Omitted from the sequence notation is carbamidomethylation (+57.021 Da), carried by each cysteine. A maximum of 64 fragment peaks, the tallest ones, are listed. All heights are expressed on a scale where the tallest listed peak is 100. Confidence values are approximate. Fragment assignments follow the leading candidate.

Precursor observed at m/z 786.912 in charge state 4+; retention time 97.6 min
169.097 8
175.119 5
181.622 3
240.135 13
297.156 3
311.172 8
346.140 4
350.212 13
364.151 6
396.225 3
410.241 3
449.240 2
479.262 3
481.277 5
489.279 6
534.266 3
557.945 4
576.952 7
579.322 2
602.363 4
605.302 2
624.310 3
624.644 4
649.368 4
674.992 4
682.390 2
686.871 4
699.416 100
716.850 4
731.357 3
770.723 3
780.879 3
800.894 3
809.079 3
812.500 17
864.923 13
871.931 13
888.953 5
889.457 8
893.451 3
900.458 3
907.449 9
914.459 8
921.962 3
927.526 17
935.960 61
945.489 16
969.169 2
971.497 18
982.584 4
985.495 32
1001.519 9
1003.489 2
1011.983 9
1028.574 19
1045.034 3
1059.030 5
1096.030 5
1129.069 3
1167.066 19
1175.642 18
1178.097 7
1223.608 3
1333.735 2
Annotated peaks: nothing assigned
Leading candidate: none found

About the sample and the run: Sample from Cricetulus griseus. Conditions of this sample: strain: CHO-K1GS (non-antibody producing); material: cell pellet; medium: CD FortiCHO with 4 mM L-glutamine; treatment: cycloheximide before harvest; dose: 100 µg/ml for 5 min; time: 96 h (exponential phase). The protein sample was treated with trypsin for digestion. Measured on Orbitrap Eclipse (HCD).